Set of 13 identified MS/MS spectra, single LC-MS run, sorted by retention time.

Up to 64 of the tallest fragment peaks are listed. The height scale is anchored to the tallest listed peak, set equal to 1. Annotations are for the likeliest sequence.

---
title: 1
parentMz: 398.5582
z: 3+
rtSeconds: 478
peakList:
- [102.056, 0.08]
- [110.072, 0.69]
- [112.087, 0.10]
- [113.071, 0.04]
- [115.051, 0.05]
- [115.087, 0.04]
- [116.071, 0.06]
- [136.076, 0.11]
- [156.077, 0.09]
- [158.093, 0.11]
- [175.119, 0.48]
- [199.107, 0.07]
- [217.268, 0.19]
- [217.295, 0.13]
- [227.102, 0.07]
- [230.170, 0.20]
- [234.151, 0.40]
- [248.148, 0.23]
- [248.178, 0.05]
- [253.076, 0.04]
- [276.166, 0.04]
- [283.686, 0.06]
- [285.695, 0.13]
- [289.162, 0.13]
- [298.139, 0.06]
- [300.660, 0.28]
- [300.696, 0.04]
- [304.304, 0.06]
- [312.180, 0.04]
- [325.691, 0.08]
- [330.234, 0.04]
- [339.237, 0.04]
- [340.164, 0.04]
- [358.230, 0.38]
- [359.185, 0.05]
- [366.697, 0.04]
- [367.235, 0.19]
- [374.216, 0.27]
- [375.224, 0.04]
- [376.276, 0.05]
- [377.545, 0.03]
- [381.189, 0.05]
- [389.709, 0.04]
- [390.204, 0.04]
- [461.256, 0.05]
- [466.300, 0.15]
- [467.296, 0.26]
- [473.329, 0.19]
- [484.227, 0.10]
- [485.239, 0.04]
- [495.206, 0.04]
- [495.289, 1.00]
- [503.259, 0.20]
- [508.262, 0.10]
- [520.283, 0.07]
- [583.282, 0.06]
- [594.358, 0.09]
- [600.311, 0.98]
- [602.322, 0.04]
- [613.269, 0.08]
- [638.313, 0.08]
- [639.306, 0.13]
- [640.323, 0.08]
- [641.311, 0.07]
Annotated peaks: 175.119: y_1 | 374.216: y_3 | 503.259: y_4 | 600.311: y_5 | 300.660: y_5^2+ | 358.230: b_1 | 495.289: b_2 | 248.148: b_2^2+ | 594.358: b_3 | 158.093: y_1-17 | 583.282: y_5-17 | 330.234: a_1 | 467.296: a_2 | 199.107: PE-28 internal | 227.102: PE internal | 298.139: PEA internal | 102.056: imm(E) | 110.072: imm(H) | 112.087: imm(R-17) | 230.170: whole tag
Peptide: (tmt)-QHVPEAQR (near certain, 99%)
Error: +1.0 ppm

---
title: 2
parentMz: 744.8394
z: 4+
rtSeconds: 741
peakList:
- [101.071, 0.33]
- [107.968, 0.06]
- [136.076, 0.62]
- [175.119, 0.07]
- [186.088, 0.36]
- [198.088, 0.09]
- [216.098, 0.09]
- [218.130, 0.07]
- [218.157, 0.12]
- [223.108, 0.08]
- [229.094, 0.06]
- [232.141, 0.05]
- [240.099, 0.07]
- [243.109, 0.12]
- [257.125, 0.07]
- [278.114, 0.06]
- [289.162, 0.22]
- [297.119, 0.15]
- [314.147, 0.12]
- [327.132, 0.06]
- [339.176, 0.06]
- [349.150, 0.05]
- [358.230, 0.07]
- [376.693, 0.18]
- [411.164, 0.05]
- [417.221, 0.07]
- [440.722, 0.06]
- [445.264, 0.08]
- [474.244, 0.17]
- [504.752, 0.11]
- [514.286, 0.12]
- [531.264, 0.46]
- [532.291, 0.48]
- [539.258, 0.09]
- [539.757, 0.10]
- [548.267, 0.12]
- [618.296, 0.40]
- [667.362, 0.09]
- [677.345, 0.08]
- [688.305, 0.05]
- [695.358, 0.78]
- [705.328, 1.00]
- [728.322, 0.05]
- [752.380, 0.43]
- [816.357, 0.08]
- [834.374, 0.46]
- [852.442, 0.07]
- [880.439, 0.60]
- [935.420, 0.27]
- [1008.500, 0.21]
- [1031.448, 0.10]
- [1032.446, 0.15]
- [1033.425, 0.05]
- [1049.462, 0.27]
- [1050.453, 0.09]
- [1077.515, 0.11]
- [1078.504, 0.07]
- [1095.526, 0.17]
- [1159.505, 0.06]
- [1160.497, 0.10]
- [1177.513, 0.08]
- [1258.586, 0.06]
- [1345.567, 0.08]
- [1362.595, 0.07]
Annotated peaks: 175.119: y_1 | 232.141: y_2 | 289.162: y_3 | 417.221: y_4 | 474.244: y_5 | 531.264: y_6 | 618.296: y_7 | 705.328: y_8 | 834.374: y_9 | 935.420: y_10 | 1049.462: y_11 | 1177.513: y_12 | 1362.595: y_14 | 358.230: b_1 | 445.264: b_2 | 532.291: b_3 | 695.358: b_4 | 752.380: b_5 | 880.439: b_6 | 1008.500: b_7 | 1095.526: b_8 | 1258.586: b_9 | 688.305: y_8-17 | 816.357: y_9-18 | 1031.448: y_11-18 | 1032.446: y_11-17 | 1159.505: y_12-18 | 1160.497: y_12-17 | 1345.567: y_14-17 | 514.286: b_3-18 | 677.345: b_4-18 | 1077.515: b_8-18 | 1078.504: b_8-17 | 667.362: a_4 | 852.442: a_6 | 186.088: GQ internal | 198.088: QS-18 internal | 216.098: QS internal | 229.094: NN internal | 243.109: NQ internal | 257.125: QQ internal | 278.114: YN internal | 314.147: GQQ internal | 349.150: YGQ internal | 101.071: imm(Q) | 136.076: imm(Y)
Peptide: (tmt)-QSSYGQQSYNNQGQQNTESSGGQGGR (near certain, 99%)
Error: +3.1 ppm

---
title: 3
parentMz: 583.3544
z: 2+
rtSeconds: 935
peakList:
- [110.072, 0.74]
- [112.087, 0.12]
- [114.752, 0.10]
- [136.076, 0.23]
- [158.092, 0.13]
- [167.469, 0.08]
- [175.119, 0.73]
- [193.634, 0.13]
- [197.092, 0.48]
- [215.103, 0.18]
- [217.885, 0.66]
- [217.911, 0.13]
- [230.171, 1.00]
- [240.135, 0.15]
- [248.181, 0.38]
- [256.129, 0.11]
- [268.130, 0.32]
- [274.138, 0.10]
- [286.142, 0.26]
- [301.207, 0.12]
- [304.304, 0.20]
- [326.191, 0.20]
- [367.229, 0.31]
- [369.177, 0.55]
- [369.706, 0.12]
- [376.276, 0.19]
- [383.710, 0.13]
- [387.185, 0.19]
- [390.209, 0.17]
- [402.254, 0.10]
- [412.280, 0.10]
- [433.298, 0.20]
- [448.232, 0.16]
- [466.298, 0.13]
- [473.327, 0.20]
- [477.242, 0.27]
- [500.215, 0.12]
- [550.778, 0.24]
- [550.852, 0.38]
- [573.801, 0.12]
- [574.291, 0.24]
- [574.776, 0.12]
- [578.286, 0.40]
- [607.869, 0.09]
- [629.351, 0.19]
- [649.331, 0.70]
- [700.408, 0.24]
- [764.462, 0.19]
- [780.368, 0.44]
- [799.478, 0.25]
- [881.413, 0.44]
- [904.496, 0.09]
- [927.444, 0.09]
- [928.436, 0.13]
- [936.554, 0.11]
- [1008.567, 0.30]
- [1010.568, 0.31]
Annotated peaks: 175.119: y_1 | 700.408: y_6 | 799.478: y_7 | 367.229: b_1 | 466.298: b_2 | 326.191: b_4^2+ | 764.462: b_5 | 158.092: y_1-17 | 110.072: imm(H) | 112.087: imm(R-17) | 230.171: whole tag
Peptide: (tmt)-HVANIVQR (near certain, 98%)
Error: +1.0 ppm

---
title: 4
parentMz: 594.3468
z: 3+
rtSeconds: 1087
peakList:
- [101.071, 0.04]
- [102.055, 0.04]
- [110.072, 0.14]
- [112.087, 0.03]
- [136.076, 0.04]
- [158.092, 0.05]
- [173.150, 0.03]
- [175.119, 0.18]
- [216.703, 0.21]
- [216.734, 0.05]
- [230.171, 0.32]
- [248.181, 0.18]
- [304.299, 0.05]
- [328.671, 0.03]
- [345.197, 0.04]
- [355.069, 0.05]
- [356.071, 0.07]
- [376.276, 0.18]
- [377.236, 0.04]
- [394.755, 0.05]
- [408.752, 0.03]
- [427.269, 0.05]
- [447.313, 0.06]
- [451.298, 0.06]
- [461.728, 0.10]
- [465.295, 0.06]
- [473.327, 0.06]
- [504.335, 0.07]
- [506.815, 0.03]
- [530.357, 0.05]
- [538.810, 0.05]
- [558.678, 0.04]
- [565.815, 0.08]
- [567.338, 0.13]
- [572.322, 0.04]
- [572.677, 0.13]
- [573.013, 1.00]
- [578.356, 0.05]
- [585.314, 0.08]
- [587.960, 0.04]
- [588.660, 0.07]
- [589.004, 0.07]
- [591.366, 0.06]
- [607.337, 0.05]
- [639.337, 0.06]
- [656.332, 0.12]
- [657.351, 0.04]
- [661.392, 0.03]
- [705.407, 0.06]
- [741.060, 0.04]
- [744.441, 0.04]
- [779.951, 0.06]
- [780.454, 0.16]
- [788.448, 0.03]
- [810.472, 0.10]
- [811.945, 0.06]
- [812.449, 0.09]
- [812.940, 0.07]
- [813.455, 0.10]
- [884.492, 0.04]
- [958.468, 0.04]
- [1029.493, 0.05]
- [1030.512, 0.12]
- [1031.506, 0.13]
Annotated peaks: 376.276: y_1 | 447.313: y_2 | 504.335: y_3 | 591.366: y_4 | 705.407: y_5 | 345.197: b_1 | 408.752: b_3^2+ | 465.295: b_4^2+ | 538.810: b_5^2+ | 788.448: y_6-64 | 573.013: precursor-64^3+ | 230.171: whole tag
Peptide: (tmt)-DK(tmt)NLM(ox)NSGAK(tmt) (very likely, 90%)
Error: +3.6 ppm

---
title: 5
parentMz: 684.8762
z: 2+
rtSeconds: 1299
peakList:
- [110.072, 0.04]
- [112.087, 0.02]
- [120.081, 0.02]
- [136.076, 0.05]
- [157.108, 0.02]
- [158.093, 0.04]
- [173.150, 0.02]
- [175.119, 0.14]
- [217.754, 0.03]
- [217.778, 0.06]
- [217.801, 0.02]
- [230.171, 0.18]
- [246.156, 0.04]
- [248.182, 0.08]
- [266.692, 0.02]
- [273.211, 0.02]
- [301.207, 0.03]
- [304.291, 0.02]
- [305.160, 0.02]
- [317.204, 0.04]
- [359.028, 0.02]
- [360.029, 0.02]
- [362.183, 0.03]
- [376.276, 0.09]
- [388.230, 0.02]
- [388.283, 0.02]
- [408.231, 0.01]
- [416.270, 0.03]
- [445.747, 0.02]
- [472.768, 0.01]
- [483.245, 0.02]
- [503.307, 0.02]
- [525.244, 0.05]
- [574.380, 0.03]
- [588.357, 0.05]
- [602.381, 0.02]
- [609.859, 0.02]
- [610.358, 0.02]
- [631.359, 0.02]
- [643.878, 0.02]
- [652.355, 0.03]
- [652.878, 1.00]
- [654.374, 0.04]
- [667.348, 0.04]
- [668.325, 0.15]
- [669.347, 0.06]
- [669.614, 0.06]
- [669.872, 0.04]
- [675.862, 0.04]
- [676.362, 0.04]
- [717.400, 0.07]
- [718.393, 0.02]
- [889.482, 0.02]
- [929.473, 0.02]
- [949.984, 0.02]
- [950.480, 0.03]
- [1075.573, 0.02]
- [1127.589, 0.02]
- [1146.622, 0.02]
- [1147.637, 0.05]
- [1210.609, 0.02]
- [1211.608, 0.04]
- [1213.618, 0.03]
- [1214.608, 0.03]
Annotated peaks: 376.276: y_1 | 652.355: y_3 | 317.204: b_1 | 416.270: b_2 | 503.307: b_3 | 602.381: b_4 | 717.400: b_5 | 588.357: y_3-64 | 889.482: y_6-64 | 574.380: a_4 | 652.878: precursor-64^2+ | 676.362: precursor-17^2+ | 230.171: whole tag
Peptide: (tmt)-SVSVDM(ox)EK(tmt) (very likely, 90%)
Error: +0.5 ppm

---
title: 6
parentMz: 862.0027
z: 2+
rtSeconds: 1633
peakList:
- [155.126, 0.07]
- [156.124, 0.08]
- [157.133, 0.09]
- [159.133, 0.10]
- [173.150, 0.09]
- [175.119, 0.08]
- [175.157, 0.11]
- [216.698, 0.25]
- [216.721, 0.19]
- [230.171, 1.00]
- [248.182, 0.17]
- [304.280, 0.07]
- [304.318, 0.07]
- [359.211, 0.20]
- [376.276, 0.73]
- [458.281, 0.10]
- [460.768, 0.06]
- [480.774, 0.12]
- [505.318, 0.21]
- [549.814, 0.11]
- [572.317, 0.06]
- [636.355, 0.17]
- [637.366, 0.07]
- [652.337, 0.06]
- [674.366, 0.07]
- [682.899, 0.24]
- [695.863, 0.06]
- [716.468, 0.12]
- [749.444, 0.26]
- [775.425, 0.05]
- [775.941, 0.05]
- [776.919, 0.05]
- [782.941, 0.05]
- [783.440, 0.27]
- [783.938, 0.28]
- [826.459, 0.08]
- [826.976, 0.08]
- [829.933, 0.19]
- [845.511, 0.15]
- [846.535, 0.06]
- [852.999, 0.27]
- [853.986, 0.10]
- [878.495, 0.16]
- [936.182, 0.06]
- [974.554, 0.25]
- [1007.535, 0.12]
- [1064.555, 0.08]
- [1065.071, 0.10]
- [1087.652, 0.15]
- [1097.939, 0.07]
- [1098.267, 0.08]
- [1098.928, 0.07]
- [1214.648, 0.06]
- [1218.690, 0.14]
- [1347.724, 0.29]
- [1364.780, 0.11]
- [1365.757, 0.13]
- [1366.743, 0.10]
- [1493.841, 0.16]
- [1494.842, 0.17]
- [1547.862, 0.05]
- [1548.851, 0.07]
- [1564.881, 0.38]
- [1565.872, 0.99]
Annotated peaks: 376.276: y_1 | 505.318: y_2 | 636.355: y_3 | 749.444: y_4 | 878.495: y_5 | 1007.535: y_6 | 1364.780: y_7 | 682.899: y_7^2+ | 359.211: b_1 | 716.468: b_2 | 845.511: b_3 | 974.554: b_4 | 1087.652: b_5 | 1218.690: b_6 | 1347.724: b_7 | 674.366: b_7^2+ | 852.999: precursor-18^2+ | 230.171: whole tag
Peptide: (tmt)-EK(tmt)EELMEK(tmt) (near certain, 99%)
Error: +3.9 ppm

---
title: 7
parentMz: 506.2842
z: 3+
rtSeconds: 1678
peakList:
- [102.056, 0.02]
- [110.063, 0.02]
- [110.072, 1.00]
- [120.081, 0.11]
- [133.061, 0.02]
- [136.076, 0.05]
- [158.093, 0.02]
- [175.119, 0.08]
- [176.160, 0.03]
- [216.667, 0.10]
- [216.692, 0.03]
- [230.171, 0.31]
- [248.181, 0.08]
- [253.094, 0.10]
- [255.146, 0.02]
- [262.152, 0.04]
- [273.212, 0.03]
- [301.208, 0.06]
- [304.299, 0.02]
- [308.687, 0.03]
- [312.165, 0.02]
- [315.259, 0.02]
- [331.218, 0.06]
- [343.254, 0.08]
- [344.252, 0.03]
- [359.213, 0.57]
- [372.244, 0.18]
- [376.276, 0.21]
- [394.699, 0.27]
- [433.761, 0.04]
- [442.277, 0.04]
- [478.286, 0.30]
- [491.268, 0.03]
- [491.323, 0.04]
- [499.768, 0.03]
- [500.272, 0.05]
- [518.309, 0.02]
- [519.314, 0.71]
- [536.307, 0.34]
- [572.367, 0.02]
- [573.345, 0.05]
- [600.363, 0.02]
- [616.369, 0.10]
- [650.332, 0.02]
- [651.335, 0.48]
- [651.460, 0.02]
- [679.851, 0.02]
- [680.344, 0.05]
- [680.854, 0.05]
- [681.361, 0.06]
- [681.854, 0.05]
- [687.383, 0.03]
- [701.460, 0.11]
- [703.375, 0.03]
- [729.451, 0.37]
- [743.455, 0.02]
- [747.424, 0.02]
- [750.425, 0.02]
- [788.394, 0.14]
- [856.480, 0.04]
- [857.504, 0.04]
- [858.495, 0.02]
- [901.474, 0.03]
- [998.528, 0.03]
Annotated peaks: 376.276: y_1 | 536.307: y_2 | 651.335: y_3 | 788.394: y_4 | 394.699: y_4^2+ | 901.474: y_5 | 998.528: y_6 | 499.768: y_6^2+ | 301.208: b_1 | 372.244: b_2 | 519.314: b_3 | 616.369: b_4 | 729.451: b_5 | 433.761: b_6^2+ | 491.268: b_7^2+ | 273.212: a_1 | 344.252: a_2 | 491.323: a_3 | 701.460: a_5 | 253.094: HD internal | 110.072: imm(H) | 120.081: imm(F) | 230.171: whole tag
Peptide: (tmt)-AAFPLHDC(cam)K(tmt) (near certain, 99%)
Error: +2.2 ppm

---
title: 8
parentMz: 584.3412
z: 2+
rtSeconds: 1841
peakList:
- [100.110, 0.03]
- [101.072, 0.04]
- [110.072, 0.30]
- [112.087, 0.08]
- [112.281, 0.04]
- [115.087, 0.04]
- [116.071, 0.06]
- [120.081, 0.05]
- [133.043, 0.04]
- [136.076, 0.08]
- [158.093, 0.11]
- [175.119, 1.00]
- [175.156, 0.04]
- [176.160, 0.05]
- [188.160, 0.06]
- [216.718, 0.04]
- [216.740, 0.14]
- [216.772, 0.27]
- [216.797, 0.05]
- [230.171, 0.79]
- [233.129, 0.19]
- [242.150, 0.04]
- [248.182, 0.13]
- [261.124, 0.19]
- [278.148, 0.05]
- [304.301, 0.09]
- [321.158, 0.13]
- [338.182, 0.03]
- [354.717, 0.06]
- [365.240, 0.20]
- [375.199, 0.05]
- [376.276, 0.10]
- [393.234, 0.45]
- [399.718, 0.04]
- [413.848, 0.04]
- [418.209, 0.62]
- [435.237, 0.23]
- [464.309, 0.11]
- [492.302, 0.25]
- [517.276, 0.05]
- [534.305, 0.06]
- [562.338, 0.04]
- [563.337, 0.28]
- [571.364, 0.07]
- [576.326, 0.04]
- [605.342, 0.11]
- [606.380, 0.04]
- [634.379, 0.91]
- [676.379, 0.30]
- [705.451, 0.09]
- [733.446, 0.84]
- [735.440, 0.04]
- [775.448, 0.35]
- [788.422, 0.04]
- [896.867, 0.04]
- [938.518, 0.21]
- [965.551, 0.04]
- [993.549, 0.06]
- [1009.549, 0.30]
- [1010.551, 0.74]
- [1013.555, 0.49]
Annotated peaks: 175.119: y_1 | 338.182: y_2 | 435.237: y_3 | 534.305: y_4 | 605.342: y_5 | 676.379: y_6 | 775.448: y_7 | 393.234: b_1 | 492.302: b_2 | 563.337: b_3 | 634.379: b_4 | 733.446: b_5 | 158.093: y_1-17 | 321.158: y_2-17 | 418.209: y_3-17 | 517.276: y_4-17 | 365.240: a_1 | 464.309: a_2 | 606.380: a_4 | 705.451: a_5 | 233.129: PY-28 internal | 242.150: VAA internal | 261.124: PY internal | 112.087: imm(R-17) | 136.076: imm(Y) | 230.171: whole tag
Peptide: (tmt)-YVAAVPYR (near certain, 99%)
Error: +2.4 ppm

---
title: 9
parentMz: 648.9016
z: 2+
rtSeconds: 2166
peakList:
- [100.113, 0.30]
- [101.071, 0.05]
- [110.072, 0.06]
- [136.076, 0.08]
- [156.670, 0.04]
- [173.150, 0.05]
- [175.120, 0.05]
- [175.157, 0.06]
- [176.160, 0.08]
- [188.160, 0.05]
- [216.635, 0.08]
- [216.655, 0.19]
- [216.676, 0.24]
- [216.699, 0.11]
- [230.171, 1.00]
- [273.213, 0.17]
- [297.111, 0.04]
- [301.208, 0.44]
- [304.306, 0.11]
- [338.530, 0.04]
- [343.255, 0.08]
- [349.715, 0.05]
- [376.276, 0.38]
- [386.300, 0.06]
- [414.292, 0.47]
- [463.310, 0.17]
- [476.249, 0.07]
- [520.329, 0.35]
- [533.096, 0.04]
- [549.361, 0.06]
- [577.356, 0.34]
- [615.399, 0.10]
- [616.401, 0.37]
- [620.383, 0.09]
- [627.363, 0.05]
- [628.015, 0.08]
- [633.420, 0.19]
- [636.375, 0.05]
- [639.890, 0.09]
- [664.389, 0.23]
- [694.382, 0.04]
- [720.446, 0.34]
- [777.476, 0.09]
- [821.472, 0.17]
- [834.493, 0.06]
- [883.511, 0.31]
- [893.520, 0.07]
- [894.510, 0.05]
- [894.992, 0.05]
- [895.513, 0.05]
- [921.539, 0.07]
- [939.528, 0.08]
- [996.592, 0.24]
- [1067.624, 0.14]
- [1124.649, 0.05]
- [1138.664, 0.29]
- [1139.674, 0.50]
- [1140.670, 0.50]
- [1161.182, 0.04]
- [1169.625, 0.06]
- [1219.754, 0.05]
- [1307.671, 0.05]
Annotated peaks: 376.276: y_1 | 463.310: y_2 | 520.329: y_3 | 633.420: y_4 | 720.446: y_5 | 883.511: y_6 | 996.592: y_7 | 301.208: b_1 | 414.292: b_2 | 577.356: b_3 | 664.389: b_4 | 777.476: b_5 | 834.493: b_6 | 615.399: y_4-18 | 273.213: a_1 | 386.300: a_2 | 549.361: a_3 | 639.890: precursor-18^2+ | 136.076: imm(Y) | 230.171: whole tag
Peptide: (tmt)-ALYSLGSK(tmt) (near certain, 99%)
Error: +2.4 ppm

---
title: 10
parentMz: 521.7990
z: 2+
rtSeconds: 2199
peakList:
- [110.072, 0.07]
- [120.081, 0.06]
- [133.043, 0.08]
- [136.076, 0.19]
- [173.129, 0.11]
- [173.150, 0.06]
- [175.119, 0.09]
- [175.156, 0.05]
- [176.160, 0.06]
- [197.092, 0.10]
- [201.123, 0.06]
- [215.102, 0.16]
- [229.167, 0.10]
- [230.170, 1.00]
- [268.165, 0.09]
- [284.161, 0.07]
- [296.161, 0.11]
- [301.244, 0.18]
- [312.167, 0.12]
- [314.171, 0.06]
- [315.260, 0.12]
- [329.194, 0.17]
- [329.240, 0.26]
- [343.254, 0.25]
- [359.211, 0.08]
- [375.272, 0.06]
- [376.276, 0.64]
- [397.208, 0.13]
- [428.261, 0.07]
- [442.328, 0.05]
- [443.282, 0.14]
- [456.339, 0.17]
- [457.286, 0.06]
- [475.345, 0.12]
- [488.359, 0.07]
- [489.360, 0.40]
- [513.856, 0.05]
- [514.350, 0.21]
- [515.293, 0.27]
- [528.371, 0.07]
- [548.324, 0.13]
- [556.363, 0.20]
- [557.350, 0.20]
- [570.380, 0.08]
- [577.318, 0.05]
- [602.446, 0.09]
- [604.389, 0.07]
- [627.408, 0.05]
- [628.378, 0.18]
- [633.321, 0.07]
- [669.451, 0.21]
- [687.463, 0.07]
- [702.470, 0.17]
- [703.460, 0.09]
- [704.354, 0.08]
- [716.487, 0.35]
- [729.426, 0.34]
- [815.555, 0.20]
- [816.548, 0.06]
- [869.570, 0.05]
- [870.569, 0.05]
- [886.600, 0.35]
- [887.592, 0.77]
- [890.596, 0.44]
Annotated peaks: 175.119: y_1 | 329.194: y_3 | 428.261: y_4 | 515.293: y_5 | 628.378: y_6 | 729.426: y_7 | 215.102: b_2 | 314.171: b_3 | 312.167: y_3-17 | 197.092: b_2-18 | 296.161: b_3-18 | 397.208: b_4-18
Peptide: (ac)-ATVTLSVPGR (near certain, 99%)
Error: +1.5 ppm

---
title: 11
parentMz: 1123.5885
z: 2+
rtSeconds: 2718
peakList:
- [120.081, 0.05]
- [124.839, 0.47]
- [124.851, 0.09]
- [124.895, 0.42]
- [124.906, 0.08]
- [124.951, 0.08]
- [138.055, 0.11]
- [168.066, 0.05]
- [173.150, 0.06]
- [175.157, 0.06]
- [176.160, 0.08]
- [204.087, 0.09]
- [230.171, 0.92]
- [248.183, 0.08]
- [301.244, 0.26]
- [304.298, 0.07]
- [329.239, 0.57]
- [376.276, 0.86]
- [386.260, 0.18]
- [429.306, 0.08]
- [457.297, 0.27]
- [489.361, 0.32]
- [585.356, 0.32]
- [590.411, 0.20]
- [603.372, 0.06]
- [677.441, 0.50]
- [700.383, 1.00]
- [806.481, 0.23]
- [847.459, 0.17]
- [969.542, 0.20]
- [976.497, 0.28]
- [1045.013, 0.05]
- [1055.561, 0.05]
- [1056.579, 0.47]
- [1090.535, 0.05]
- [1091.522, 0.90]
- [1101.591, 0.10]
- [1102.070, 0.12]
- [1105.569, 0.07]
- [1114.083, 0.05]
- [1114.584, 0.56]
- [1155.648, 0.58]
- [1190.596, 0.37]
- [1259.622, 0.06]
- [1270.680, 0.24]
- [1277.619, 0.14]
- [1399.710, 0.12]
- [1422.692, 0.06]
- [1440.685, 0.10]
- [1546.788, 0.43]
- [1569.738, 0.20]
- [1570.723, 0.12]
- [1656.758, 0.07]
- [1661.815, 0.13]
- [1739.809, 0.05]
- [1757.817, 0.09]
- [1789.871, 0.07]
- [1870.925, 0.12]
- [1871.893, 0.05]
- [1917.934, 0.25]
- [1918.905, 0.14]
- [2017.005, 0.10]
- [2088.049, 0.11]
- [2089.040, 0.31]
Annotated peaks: 376.276: y_1 | 489.361: y_2 | 590.411: y_3 | 677.441: y_4 | 806.481: y_5 | 969.542: y_6 | 1056.579: y_7 | 1155.648: y_8 | 1270.680: y_9 | 1399.710: y_10 | 1546.788: y_11 | 1661.815: y_12 | 1789.871: y_13 | 1917.934: y_15 | 329.239: b_1 | 386.260: b_2 | 457.297: b_3 | 585.356: b_4 | 700.383: b_5 | 847.459: b_6 | 976.497: b_7 | 1091.522: b_8 | 1190.596: b_9 | 1277.619: b_10 | 1440.685: b_11 | 1569.738: b_12 | 1656.758: b_13 | 1757.817: b_14 | 1259.622: b_10-18 | 1422.692: b_11-18 | 1739.809: b_14-18 | 301.244: a_1 | 429.306: a_3 | 1114.584: precursor-18^2+ | 120.081: imm(F) | 230.171: whole tag
Peptide: (tmt)-VGAQDFEDVSYESTLK(tmt) (near certain, 99%)
Error: +4.7 ppm

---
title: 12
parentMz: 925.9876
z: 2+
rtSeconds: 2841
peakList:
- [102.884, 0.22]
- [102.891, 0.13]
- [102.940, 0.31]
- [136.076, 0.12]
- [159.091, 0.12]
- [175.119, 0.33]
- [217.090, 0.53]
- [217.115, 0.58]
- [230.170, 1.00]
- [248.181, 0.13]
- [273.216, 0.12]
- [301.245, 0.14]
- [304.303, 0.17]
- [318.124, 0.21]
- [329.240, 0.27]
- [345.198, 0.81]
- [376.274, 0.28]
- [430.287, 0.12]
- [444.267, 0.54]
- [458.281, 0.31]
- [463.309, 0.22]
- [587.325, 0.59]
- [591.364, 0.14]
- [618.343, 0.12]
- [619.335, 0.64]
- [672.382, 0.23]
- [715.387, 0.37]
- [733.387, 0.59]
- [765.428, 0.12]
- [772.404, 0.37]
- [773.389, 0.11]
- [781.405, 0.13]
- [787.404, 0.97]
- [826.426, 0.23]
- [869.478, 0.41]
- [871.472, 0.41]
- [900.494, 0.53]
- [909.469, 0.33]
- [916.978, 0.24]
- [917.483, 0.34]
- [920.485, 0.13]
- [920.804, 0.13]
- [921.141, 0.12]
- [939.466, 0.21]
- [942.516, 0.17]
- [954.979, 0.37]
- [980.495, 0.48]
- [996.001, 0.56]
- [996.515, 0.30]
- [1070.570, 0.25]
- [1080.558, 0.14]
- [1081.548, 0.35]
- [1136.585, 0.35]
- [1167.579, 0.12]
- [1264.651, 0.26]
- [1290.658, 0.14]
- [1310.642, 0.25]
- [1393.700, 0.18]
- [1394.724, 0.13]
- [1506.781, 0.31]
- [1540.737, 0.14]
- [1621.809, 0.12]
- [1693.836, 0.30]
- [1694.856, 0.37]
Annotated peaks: 175.119: y_1 | 618.343: y_5 | 781.405: y_6 | 909.469: y_8 | 980.495: y_9 | 1136.585: y_11 | 1264.651: y_12 | 1393.700: y_13 | 1506.781: y_14 | 345.198: b_1 | 458.281: b_2 | 587.325: b_3 | 715.387: b_4 | 772.404: b_5 | 871.472: b_6 | 942.516: b_7 | 1070.570: b_9 | 1290.658: b_11 | 318.124: y_2-17 | 430.287: a_2 | 916.978: precursor-18^2+ | 917.483: precursor-17^2+ | 136.076: imm(Y) | 230.170: whole tag
Peptide: (tmt)-DLEQGVAGAYGLLC(cam)R (near certain, 99%)
Error: +2.6 ppm

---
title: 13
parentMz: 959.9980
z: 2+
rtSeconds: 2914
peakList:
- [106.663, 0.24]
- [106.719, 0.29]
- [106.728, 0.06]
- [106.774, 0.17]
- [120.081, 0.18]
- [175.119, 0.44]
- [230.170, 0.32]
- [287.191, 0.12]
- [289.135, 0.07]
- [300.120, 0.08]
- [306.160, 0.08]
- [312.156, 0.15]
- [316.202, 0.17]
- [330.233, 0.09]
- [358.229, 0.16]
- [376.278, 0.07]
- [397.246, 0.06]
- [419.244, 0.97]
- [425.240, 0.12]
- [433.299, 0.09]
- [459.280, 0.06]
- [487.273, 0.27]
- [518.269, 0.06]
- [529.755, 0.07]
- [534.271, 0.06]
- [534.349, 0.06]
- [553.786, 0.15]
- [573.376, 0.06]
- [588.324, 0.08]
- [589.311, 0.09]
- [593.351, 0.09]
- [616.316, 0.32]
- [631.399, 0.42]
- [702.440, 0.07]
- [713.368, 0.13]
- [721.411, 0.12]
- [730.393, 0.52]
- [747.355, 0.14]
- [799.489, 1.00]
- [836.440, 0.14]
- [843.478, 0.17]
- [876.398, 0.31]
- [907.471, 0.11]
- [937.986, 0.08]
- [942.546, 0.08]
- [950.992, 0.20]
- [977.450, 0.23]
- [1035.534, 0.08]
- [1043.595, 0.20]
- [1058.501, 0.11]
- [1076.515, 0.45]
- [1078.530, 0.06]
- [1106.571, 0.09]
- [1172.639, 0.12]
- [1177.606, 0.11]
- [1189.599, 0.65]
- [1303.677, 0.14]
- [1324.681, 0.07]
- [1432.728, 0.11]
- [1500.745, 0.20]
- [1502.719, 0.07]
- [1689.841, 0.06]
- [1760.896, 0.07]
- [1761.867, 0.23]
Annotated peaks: 175.119: y_1 | 306.160: y_2 | 419.244: y_3 | 534.271: y_4 | 730.393: y_6 | 843.478: y_7 | 942.546: y_8 | 1043.595: y_9 | 1172.639: y_10 | 1303.677: y_11 | 1432.728: y_12 | 287.191: b_1 | 358.229: b_2 | 487.273: b_3 | 616.316: b_4 | 747.355: b_5 | 876.398: b_6 | 977.450: b_7 | 1076.515: b_8 | 1189.599: b_9 | 1500.745: b_12 | 289.135: y_2-17 | 713.368: y_6-17 | 1058.501: b_8-18 | 330.233: a_2 | 459.280: a_3 | 588.324: a_4 | 950.992: precursor-18^2+ | 312.156: PVD internal | 425.240: IPVD internal | 230.170: whole tag
Peptide: (tmt)-GAEEMETVIPVDIMR (near certain, 99%)
Error: +3.7 ppm

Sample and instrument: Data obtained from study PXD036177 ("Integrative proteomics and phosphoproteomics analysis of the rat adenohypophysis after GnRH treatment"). The sample analysed here came from Rattus norvegicus. The sample: material: adenohypophysis; multiplexed conditions: negative control and GnRH (gonadorelin) treated. For digestion, trypsin was used. Instrument: Q Exactive HF (fragmentation by HCD).